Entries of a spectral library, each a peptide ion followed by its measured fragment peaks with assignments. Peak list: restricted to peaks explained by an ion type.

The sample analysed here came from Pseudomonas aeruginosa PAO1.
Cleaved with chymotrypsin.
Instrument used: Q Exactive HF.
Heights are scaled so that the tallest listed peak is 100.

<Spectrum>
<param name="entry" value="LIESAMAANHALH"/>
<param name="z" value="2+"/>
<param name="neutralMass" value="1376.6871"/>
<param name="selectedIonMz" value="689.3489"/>
<Mz>102.055 104.053 110.071 156.077 199.180 209.104 215.139 227.175 243.133 269.161 270.108 288.119 322.186 323.146 340.198 356.218 394.182 436.229 477.256 591.300 662.335 733.374 864.408 935.444 1022.484 1151.525</Mz>
<h>4.9 3.8 15.1 30.9 100.0 5.0 4.7 32.3 7.5 8.6 8.9 8.5 4.4 12.6 5.4 5.8 11.6 5.0 11.6 7.2 11.9 21.1 14.6 7.0 11.5 9.6</h>
<assignment>"immonium E" "immonium M" "immonium H" "y1" "a2" "int. HA" "int. IE-CO" "b2" "int. IE" "y2" "int. ESA-H2O" "int. ESA" "y3-H2O" "int. ANH" "y3" "b3" "int. AANH" "int. NHAL" "y4" "y5" "y6" "y7" "y8" "y9" "y10" "y11"</assignment>
</Spectrum>
Estimated confidence: 0.99

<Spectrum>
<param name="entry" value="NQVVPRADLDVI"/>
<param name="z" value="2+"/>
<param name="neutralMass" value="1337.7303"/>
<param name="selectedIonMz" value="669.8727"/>
<Mz>101.069 132.102 169.133 197.128 226.082 231.170 243.109 254.162 325.150 342.177 440.223 441.240 880.466 898.497 976.510 997.566 1091.547 1096.632 1108.571 1207.635</Mz>
<h>3.9 22.5 7.5 6.2 41.0 8.9 91.4 3.6 13.3 43.3 8.7 3.7 19.0 55.7 6.7 43.6 21.4 54.5 100.0 4.1</h>
<assignment>"immonium Q" "y1" "int. VP-CO" "int. VP" "b2-NH3" "y2" "b2" "int. PR" "b3-NH3" "b3" "int. PRAD" "b4" "b8" "y8" "b9-NH3" "y9" "b10-NH3" "y10" "b10" "b11"</assignment>
</Spectrum>
Estimated confidence: 0.99

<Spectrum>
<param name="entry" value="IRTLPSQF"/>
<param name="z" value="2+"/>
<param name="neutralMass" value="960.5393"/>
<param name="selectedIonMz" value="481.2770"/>
<Mz>101.071 120.081 157.097 166.086 167.082 185.091 216.097 253.165 270.192 276.133 277.117 294.145 313.150 343.244 353.228 354.212 364.150 371.239 456.328 461.202 466.310 467.298 468.291 484.323 553.380 581.376 640.413 650.397 668.408 768.469 796.464</Mz>
<h>23.9 71.2 4.8 53.6 1.6 8.1 5.4 18.9 10.3 15.7 18.2 2.4 4.3 7.4 1.7 9.0 5.2 24.4 63.5 1.8 2.4 4.3 1.9 100.0 12.0 10.9 24.8 41.9 23.1 27.1 13.1</h>
<assignment>"immonium Q" "immonium F" "int. PS-CO" "y1" "int. PS-H2O" "int. PS" "int. SQ" "b2-NH3" "b2" "y2-H2O" "y2-NH3" "y2" "int. PSQ" "a3" "b3-H2O" "b3-NH3" "y3-NH3" "b3" "a4" "y4-NH3" "b4-H2O" "b4-NH3" "int. RTLP" "b4" "a5" "b5" "a6" "b6-H2O" "b6" "a7" "b7"</assignment>
</Spectrum>
Estimated confidence: 0.99

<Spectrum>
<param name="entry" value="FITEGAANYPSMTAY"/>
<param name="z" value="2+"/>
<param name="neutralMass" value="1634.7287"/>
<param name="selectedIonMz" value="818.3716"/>
<Mz>104.053 120.081 136.076 145.097 157.097 167.081 173.092 182.081 185.092 203.102 215.085 231.097 233.095 233.164 253.118 261.159 278.113 286.121 288.116 298.121 302.116 304.130 314.144 316.132 320.129 344.197 349.149 359.155 362.206 417.178 488.215 601.292 619.314 651.280 669.291 787.363 804.383 967.448</Mz>
<h>37.7 60.1 83.8 37.5 13.0 22.6 41.0 100.0 41.3 8.0 13.8 14.7 6.9 97.3 37.9 42.7 6.7 8.4 16.8 21.7 15.8 6.3 6.6 16.0 5.8 11.9 10.8 12.7 15.1 24.1 18.8 8.4 8.2 8.7 15.1 7.4 17.9 31.3</h>
<assignment>"immonium M" "immonium F" "immonium Y" "int. TA-CO" "int. PS-CO" "int. PS-H2O" "int. TA" "y1" "int. PS" "int. TE-CO" "int. MT-H2O" "int. TE" "int. MT" "a2" "y2" "b2" "int. NY" "int. MTA-H2O" "int. TEG" "int. PSM-H2O" "int. SMT-H2O" "int. MTA" "int. GAAN" "int. PSM" "int. SMT" "b3-H2O" "int. ANY" "int. TEGA" "b3" "int. PSMT" "int. PSMTA" "b6-H2O" "b6" "y6-H2O" "y6" "b8-NH3" "b8" "b9"</assignment>
</Spectrum>
Estimated confidence: 0.99

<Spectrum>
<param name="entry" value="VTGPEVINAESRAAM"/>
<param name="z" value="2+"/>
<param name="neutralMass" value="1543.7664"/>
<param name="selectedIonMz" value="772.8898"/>
<Mz>102.055 127.087 155.081 159.077 173.128 183.112 186.087 199.108 201.123 227.102 240.134 256.129 284.123 326.170 337.188 355.196 383.190 385.170 456.242 484.245 535.266 664.308 735.341 832.360 849.385 962.473 1061.541 1190.583 1287.622 1344.638</Mz>
<h>10.9 14.3 32.0 7.2 31.7 10.8 10.1 17.6 11.9 35.8 17.4 12.5 55.8 22.8 7.3 14.9 15.7 13.3 14.0 10.1 24.7 15.1 31.7 18.3 100.0 86.8 37.2 24.1 14.3 28.4</h>
<assignment>"immonium E" "int. GP-CO" "int. GP" "int. TG" "a2" "b2-H2O" "int. NA" "int. PE-CO" "b2" "int. PE" "b3-H2O" "int. TGP" "int. GPE" "int. PEV" "b4-H2O" "b4" "int. GPEV" "int. TGPE" "a5" "b5" "y5" "y6" "y7" "y8-NH3" "y8" "y9" "y10" "y11" "y12" "y13"</assignment>
</Spectrum>
Estimated confidence: 0.99

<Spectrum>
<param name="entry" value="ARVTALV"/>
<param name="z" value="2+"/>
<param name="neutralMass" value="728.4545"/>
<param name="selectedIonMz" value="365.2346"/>
<Mz>118.086 145.097 173.092 173.128 183.111 201.123 205.629 211.119 214.632 228.145 231.170 299.218 310.188 327.213 400.267 410.248 411.232 428.260 471.303 481.286 482.274 499.298 584.387 612.380</Mz>
<h>56.1 1.2 2.0 2.7 1.0 2.0 3.2 17.3 1.2 10.1 5.5 2.8 4.5 1.7 4.2 5.5 4.1 18.9 95.7 4.9 3.0 100.0 81.7 28.7</h>
<assignment>"y1" "int. TA-CO" "int. TA" "int. VT-CO" "int. VT-H2O" "int. VT" "b4-H2O++" "b2-NH3" "b4++" "b2" "y2" "a3" "b3-NH3" "b3" "a4" "b4-H2O" "b4-NH3" "b4" "a5" "b5-H2O" "b5-NH3" "b5" "a6" "b6"</assignment>
</Spectrum>
Estimated confidence: 0.99